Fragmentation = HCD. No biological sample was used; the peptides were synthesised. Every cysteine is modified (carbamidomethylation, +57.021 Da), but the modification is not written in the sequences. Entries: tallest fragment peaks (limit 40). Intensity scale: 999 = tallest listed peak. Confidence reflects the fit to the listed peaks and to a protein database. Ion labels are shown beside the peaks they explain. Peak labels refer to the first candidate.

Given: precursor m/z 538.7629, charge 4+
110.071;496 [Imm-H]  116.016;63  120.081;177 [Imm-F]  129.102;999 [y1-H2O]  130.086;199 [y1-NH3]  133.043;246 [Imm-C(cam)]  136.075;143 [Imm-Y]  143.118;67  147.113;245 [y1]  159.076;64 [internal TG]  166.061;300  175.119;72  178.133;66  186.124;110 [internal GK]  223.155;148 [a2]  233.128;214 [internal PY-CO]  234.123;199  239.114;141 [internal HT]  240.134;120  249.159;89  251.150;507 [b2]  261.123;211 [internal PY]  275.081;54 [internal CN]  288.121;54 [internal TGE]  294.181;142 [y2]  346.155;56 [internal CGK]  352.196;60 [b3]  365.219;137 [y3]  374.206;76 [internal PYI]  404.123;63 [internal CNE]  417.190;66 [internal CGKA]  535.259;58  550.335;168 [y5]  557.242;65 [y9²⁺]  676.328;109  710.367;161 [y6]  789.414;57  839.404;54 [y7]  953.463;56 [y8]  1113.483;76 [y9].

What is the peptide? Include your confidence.
IHTGEKPYICNECGKAFK
Certainty: very high
Other possibilities: nothing close

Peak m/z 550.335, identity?
The m/z 550.335 peak is y5, meaning the last 5 residues (GKAFK), charge 1+.

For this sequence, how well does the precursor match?
The calculated m/z is 538.7633, so the error is -0.8 ppm.